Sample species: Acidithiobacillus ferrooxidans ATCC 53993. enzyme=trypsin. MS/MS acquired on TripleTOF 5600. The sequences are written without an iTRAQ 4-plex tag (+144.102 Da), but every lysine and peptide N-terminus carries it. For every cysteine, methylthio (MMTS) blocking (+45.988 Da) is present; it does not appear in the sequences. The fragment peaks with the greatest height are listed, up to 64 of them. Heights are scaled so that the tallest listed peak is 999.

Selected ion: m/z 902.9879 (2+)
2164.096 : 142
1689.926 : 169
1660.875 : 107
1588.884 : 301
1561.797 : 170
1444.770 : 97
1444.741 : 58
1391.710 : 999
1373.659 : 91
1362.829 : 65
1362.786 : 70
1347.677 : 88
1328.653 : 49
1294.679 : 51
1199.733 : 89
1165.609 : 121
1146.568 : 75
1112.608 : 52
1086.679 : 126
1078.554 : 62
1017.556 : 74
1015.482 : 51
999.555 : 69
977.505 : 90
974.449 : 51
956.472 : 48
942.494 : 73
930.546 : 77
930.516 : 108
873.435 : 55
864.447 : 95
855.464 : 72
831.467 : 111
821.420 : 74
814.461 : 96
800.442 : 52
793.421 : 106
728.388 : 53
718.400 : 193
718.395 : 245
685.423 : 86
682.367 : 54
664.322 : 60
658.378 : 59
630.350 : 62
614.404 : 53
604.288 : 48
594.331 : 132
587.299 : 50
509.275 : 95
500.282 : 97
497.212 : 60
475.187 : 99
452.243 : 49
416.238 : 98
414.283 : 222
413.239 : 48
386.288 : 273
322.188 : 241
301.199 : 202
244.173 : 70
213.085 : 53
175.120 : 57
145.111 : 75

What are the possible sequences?
VGIPESTIATALADFR
Probability correct: 99%
Lower-ranked matches: none in contention

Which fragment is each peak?
175.12 y1 | 322.19 y2 | 793.42 y7 | 864.45 y8 | 1165.61 y11 | 1294.68 y12 | 1391.71 y13 | 1561.80 y15 | 301.20 b2 | 414.28 b3 | 386.29 a3 | 145.11 tag ion

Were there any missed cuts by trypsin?
None were missed.

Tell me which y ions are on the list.
y1, y2, y7, y8, y11, y12, y13 and y15.

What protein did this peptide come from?
UDP-N-acetylmuramate--L-alanine ligase (murC, B5ELC2), residues 297 to 312.

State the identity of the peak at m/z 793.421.
Assignment for m/z 793.421: y7, i.e. the last 7 residues (TALADFR), charge 1+.